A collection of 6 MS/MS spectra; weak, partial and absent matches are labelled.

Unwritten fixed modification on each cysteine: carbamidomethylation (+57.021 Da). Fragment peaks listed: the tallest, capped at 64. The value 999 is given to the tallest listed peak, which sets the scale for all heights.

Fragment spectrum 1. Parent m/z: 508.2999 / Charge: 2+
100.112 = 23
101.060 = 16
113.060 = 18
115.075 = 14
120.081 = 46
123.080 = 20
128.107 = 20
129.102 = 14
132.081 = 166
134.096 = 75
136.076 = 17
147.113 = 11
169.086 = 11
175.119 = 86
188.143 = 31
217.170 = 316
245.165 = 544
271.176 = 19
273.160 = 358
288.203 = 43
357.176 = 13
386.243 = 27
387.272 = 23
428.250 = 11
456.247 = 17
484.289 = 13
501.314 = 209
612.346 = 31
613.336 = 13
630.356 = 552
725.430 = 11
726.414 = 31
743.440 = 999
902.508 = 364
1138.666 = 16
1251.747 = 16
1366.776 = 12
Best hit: (+26.02)-VFLENVIR (85%)
Fragment ions: 120.081 = Imm-F, 175.119 = y1, 245.165 = a2, 271.176 = y2-NH3, 273.160 = b2, 288.203 = y2, 357.176 = int LEN, 386.243 = b3, 387.272 = y3, 456.247 = int LENV, 484.289 = y4-NH3, 501.314 = y4, 612.346 = y5-H2O, 613.336 = y5-NH3, 630.356 = y5, 725.430 = y6-H2O, 726.414 = y6-NH3, 743.440 = y6

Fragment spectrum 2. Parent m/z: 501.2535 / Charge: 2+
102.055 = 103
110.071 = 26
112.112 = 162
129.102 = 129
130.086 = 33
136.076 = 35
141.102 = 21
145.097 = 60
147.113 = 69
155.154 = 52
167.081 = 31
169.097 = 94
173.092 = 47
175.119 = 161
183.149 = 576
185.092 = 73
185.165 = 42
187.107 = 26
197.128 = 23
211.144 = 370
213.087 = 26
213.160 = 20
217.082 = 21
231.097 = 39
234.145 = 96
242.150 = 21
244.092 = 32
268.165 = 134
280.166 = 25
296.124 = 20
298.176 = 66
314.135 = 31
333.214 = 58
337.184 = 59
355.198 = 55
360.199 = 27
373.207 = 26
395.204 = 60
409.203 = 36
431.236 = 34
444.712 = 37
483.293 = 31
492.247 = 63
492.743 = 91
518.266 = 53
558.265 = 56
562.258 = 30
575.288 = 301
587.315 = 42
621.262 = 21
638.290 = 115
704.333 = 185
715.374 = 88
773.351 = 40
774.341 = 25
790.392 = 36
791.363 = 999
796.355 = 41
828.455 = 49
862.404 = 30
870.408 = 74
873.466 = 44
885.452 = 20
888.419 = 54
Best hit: no reliable match

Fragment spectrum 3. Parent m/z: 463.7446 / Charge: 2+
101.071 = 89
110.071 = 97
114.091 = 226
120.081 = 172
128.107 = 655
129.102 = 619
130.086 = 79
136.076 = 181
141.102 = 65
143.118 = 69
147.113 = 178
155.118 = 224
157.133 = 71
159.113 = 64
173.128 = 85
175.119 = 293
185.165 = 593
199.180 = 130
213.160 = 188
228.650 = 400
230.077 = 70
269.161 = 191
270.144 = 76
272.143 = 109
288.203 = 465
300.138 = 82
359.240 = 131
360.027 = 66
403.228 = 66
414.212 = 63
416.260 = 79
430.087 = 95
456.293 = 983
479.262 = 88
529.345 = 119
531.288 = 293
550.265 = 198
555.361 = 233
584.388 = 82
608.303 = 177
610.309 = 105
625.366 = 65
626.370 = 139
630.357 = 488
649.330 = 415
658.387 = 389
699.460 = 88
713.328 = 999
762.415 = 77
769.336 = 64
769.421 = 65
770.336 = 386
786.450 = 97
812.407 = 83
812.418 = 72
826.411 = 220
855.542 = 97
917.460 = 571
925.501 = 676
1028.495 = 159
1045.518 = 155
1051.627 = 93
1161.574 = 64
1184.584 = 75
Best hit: VLYM(+15.99)DIR with an M+1 precursor (99%)
Fragment ions: 136.076 = Imm-Y, 175.119 = y1, 185.165 = a2, 213.160 = b2, 288.203 = y2, 403.228 = y3, 550.265 = y4, 649.330 = y5-CH4SO, 713.328 = y5, 762.415 = y6-CH4SO, 826.411 = y6

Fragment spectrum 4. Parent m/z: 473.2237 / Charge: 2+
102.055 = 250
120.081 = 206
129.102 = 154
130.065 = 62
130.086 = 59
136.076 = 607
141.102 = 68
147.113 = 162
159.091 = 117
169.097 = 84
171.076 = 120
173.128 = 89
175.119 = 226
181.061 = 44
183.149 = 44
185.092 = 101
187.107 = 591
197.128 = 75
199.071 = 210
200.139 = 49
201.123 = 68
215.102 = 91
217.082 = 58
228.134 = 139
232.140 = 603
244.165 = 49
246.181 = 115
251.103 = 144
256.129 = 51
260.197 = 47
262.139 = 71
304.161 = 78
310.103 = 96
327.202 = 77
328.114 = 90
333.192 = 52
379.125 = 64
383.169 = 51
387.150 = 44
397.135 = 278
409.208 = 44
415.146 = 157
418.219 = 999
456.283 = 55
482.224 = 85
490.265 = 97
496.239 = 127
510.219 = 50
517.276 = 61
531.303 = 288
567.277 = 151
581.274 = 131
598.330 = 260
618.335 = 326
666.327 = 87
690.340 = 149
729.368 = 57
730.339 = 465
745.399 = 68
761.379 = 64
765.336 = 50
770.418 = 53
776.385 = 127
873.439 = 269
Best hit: ESE(-18.01)SLWGR (55%); E(-18.01)SESLWGR (20%); ES(-18.01)ESLWGR (10%)
The peaks do not settle the modification site.
Fragment ions (best match): 102.055 = a1, 159.091 = Imm-W, 175.119 = y1, 199.071 = b2-H2O, 217.082 = b2, 232.140 = y2, 310.103 = b3-H2O, 328.114 = b3, 387.150 = a4, 397.135 = b4-H2O, 415.146 = b4, 418.219 = y3, 510.219 = b5-H2O, 531.303 = y4, 618.335 = y5, 729.368 = y6

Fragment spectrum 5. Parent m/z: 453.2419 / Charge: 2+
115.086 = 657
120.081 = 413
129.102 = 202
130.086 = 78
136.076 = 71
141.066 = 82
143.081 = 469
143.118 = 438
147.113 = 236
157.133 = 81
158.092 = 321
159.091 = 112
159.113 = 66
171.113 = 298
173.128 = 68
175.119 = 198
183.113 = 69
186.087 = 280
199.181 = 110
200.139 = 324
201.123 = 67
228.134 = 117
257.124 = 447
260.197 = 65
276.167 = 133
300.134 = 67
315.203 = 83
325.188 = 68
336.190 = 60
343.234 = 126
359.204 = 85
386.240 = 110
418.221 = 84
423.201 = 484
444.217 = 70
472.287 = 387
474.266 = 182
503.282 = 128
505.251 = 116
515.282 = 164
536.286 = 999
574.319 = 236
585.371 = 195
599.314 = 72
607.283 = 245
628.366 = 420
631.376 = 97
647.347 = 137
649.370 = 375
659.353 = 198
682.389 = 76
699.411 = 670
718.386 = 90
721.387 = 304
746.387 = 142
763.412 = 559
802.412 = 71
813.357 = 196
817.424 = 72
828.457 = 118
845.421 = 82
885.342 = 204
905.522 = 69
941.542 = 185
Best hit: AANLLM(+15.99)TR (90%)
Fragment ions: 115.086 = a2, 143.081 = b2, 158.092 = y1-NH3, 175.119 = y1, 257.124 = b3, 276.167 = y2, 325.188 = y5 2+, 359.204 = y3-CH4SO, 423.201 = y3, 472.287 = y4-CH4SO, 536.286 = y4, 585.371 = y5-CH4SO, 649.370 = y5, 699.411 = y6-CH4SO, 746.387 = y6-NH3, 763.412 = y6, 817.424 = y7-NH3

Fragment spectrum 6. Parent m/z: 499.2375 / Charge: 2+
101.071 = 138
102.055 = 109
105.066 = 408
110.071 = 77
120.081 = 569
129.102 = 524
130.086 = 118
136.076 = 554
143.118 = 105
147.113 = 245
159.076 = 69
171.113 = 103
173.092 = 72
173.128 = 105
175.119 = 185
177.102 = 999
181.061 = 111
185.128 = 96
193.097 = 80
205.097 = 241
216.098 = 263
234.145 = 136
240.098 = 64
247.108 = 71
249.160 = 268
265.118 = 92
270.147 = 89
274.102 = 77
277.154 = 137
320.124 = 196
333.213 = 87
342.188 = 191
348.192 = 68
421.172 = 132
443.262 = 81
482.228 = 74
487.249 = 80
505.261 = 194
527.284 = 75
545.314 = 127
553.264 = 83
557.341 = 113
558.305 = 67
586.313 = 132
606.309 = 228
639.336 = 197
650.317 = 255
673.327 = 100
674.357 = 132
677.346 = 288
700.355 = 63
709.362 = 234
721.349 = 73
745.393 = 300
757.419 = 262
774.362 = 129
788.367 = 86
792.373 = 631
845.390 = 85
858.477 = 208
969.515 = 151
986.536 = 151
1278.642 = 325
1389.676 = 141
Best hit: GFDATGDVSK with an M+1 precursor (99%)
Fragment ions: 120.081 = Imm-F, 129.102 = y1-H2O, 130.086 = y1-NH3, 147.113 = y1, 177.102 = a2, 205.097 = b2, 234.145 = y2, 274.102 = int TGD, 320.124 = b3, 333.213 = y3, 487.249 = y5-H2O, 505.261 = y5, 606.309 = y6, 677.346 = y7, 774.362 = y8-H2O, 792.373 = y8

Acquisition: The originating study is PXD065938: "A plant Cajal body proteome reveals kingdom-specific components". organism=Nicotiana benthamiana. The study isolates plant Cajal bodies from Nicotiana benthamiana leaves by fluorescence-activated nuclei and particle sorting of coilin-GFP-labelled particles and profiles them by label-free proteomics against nuclear input and negative-control samples. TurboID proximity labelling with Cajal body proteins as baits, against free TurboID, complements the isolated proteome. The deposited runs are search-engine peak list partitions, each pooling spectra from all samples of one experiment. Peptides were generated by digestion with trypsin. Multiply charged fragments may be listed at their singly charged m/z, since the data were charge-deconvoluted.